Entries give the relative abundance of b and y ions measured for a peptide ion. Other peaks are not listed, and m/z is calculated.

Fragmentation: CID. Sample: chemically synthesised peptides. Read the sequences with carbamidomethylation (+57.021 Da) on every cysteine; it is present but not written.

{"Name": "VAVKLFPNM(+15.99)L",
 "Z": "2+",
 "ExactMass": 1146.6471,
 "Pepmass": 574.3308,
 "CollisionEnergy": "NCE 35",
 "msms": [[171.113,200,"b2"],[270.181,300,"b3"],[279.137,400,"y2"],[393.180,400,"y3"],[398.276,800,"b4"],[435.266,400,"b8 2+"],[439.744,100,"y7 2+"],[489.278,1200,"y8 2+"],[490.233,10000,"y4"],[508.784,8198,"b9 2+"],[511.360,3201,"b5"],[524.797,200,"y9 2+"],[637.301,3601,"y5"],[658.429,9902,"b6"],[750.385,600,"y6"],[755.481,500,"b7"],[869.524,500,"b8"],[878.480,700,"y7"],[977.549,800,"y8"],[1016.560,200,"b9"]]}

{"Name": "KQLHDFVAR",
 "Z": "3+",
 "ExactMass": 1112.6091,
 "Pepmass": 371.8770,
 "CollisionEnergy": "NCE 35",
 "msms": [[175.119,1039,"y1"],[246.156,8833,"y2"],[246.650,1428,"y4 2+"],[254.156,2727,"b4 2+"],[257.161,260,"b2"],[304.164,1559,"y5 2+"],[311.669,6235,"b5 2+"],[345.224,10000,"y3"],[385.203,2338,"b6 2+"],[429.235,4155,"y7 2+"],[434.737,909,"b7 2+"],[470.256,390,"b8 2+"],[492.293,8960,"y4"],[493.264,6494,"y8 2+"],[507.304,1688,"b4"],[607.320,6235,"y5"],[622.331,649,"b5"],[744.379,519,"y6"]]}

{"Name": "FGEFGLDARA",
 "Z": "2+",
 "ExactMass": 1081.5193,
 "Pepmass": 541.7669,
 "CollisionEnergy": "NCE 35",
 "msms": [[205.097,2400,"b2"],[246.156,800,"y2"],[301.666,400,"y6 2+"],[317.193,3601,"y3"],[334.140,4399,"b3"],[375.201,400,"y7 2+"],[432.220,5801,"y4"],[439.722,3201,"y8 2+"],[468.233,2000,"y9 2+"],[481.208,3999,"b4"],[497.243,5400,"b9 2+"],[602.326,10000,"y6"],[651.314,2200,"b6"],[749.394,8398,"y7"],[766.341,1600,"b7"],[837.378,400,"b8"],[878.437,2600,"y8"],[935.458,1400,"y9"]]}

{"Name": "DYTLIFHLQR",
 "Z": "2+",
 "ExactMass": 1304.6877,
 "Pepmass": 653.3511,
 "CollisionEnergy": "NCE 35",
 "msms": [[279.098,500,"b2"],[303.178,800,"y2"],[380.145,2000,"b3"],[407.240,500,"y6 2+"],[416.262,1500,"y3"],[463.782,1000,"y7 2+"],[493.229,1700,"b4"],[514.306,2700,"y8 2+"],[553.320,4399,"y4"],[595.838,2600,"y9 2+"],[606.313,1400,"b5"],[700.389,10000,"y5"],[753.382,500,"b6"],[813.473,5000,"y6"],[890.441,1100,"b7"],[926.557,1600,"y7"],[1003.525,1200,"b8"],[1027.605,1000,"y8"],[1131.583,800,"b9"]]}

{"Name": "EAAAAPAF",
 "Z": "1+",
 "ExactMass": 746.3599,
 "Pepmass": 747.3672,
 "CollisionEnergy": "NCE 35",
 "msms": [[237.123,200,"y2"],[272.124,400,"b3"],[334.176,10000,"y3"],[343.161,300,"b4"],[405.213,1300,"y4"],[414.198,3999,"b5"],[476.250,300,"y5"],[511.251,500,"b6"],[547.287,500,"y6"],[582.288,2900,"b7"]]}